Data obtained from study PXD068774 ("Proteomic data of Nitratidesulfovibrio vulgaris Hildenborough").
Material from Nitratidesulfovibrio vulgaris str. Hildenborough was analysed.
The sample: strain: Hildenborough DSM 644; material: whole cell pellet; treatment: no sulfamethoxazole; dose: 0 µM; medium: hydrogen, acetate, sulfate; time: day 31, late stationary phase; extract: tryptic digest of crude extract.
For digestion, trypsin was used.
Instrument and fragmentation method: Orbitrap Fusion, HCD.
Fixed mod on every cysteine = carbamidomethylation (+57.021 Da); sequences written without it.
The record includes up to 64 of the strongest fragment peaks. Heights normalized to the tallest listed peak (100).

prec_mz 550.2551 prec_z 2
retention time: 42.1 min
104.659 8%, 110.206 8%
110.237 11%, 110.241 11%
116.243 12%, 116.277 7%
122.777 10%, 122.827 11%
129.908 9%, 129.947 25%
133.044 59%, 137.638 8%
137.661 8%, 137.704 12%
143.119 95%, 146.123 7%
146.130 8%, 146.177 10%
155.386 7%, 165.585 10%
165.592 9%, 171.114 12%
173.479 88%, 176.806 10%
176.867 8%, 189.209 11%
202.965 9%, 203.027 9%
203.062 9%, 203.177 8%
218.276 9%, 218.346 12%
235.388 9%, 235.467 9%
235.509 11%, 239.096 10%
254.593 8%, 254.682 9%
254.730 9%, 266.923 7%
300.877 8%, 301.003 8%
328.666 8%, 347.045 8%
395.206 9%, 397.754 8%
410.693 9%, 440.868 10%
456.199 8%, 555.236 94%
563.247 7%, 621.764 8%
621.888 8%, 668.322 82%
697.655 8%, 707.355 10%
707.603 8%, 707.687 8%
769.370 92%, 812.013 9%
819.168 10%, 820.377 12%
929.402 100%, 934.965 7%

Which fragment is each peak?
395.206 is y3, 555.236 is y4, 668.322 is y5, 769.370 is y6, 929.402 is y7, 171.114 is b2, 456.199 is y7-H2O 2+, 143.119 is a2, 133.044 is Imm-C(cam)

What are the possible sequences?
1. GICTLCYGR [99%]

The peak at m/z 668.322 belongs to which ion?
Peak m/z 668.322 -> y5: the last 5 residues (LCYGR), charge 1+.

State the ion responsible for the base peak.
m/z 929.402 is identified as y7, representing the last 7 residues (CTLCYGR), charge 1+.

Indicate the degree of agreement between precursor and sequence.
Theory gives m/z 550.2548; the error is then +0.6 ppm.

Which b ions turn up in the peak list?
b2.